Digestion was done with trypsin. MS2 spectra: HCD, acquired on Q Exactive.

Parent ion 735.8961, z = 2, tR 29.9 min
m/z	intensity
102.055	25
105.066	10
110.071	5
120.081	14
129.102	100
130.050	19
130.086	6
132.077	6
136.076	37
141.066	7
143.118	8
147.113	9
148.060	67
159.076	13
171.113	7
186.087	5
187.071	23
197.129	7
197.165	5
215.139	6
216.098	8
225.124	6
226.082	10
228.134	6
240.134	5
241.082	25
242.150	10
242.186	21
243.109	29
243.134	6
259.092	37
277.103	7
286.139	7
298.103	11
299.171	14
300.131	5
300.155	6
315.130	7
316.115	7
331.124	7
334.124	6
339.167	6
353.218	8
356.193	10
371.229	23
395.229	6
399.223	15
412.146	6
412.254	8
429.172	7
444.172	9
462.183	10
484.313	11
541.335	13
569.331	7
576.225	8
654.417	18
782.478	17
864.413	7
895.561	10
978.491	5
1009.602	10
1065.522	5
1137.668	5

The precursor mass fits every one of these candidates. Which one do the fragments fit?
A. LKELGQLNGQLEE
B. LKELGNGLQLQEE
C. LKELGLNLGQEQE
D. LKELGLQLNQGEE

D, LKELGLQLNQGEE.

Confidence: 0.99
Assigned peaks:
- 148.06: y1+
- 277.10: y2+
- 334.12: y3+
- 462.18: y4+
- 576.23: y5+
- 242.19: b2+
- 371.23: b3+
- 484.31: b4+
- 541.34: b5+
- 654.42: b6+
- 782.48: b7+
- 895.56: b8+
- 1009.60: b9+
- 1137.67: b10+
- 569.33: b10++
- 130.05: y1-H2O+
- 259.09: y2-H2O+
- 316.12: y3-H2O+
- 444.17: y4-H2O+
- 353.22: b3-H2O+
- 299.17: GLQ internal
- 300.13: NQG internal
- 300.16: ELG internal
- 315.13: QGE internal
- 356.19: QLN internal
- 412.25: LGLQ internal
- 429.17: NQGE internal
- 102.06: immonium E